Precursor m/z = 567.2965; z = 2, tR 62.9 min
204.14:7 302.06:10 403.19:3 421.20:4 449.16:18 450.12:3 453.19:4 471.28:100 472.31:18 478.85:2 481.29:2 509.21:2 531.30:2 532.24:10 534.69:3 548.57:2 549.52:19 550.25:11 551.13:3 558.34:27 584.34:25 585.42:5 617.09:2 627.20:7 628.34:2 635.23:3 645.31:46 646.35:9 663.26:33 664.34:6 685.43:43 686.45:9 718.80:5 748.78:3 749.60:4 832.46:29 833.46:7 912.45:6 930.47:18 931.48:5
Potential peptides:
1) N[+0.9840]GEFTIPGIGK 65%
2) N[+0.9840]GEFTIPGLGK 30%
Leucine and isoleucine cannot be told apart here.
Fragment ions (best match):
y2+ 204.14
b3+ 302.06
a4+ 421.20
b4+ 449.16
b4+ isotope 450.12
y5+ 471.28
y5+ isotope 472.31
y9++ 481.29
b5-H2O+ 532.24
b5+ 550.25
b5+ isotope 551.13
precursor-H2O++ 558.34
y6+ 584.34
y6+ isotope 585.42
b6-H2O+ 645.31
b6-H2O+ isotope 646.35
b6+ 663.26
b6+ isotope 664.34
y7+ 685.43
y7+ isotope 686.45
y8+ 832.46
y8+ isotope 833.46
b9-H2O+ 912.45
b9+ 930.47
b9+ isotope 931.48

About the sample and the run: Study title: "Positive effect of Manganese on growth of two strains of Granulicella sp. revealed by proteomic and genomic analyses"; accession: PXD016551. The origin of the sample is Granulicella sp. Sample conditions: strain: WH15; genome: CP042596; material: cells (cytosolic protein extract); time: day 4 of growth; medium: PSYL5 medium. Peptides were generated by digestion with trypsin. Data were collected with CID fragmentation on LTQ Orbitrap Velos. The fragment scans are low resolution (about ±0.5 m/z).